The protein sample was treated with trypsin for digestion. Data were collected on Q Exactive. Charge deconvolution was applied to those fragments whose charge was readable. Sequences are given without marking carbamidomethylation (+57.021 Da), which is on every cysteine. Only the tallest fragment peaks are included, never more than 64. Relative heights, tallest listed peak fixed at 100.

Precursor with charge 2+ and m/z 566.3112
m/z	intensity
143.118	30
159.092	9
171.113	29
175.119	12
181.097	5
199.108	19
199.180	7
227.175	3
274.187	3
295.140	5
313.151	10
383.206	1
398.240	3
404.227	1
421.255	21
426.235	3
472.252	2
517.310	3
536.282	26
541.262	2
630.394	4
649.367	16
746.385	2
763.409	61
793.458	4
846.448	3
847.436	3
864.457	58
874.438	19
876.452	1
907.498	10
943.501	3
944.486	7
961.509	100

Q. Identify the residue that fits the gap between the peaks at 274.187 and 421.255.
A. For a gap of 147.068, the match is phenylalanine (F), with residue mass 147.068.

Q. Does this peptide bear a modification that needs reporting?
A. No, there is none to report.

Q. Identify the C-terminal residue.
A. Arginine (R).

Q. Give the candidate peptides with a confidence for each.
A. GLPTNIDFVR
ID confidence: 0.99

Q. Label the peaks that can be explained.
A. 143.118: a2, 171.113: b2, 175.119: y1, 181.097: internal-PT-18, 199.108: internal-PT, 274.187: y2, 295.140: internal-PTN-18, 313.151: internal-PTN, 404.227: y3-17, 421.255: y3, 426.235: internal-LPTN, 472.252: y8-18^2, 536.282: y4, 541.262: internal-PTNID, 649.367: y5, 746.385: y6-17, 763.409: y6, 846.448: y7-18, 847.436: y7-17, 864.457: y7, 943.501: y8-18, 944.486: y8-17, 961.509: y8

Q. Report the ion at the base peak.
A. The identity of the m/z 961.509 peak is y8: the last 8 residues (PTNIDFVR), charge 1+.

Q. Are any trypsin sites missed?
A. No, none.

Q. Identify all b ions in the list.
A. b2.

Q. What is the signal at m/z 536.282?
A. The signal at m/z 536.282 is annotated y4: the last 4 residues (DFVR), charge 1+.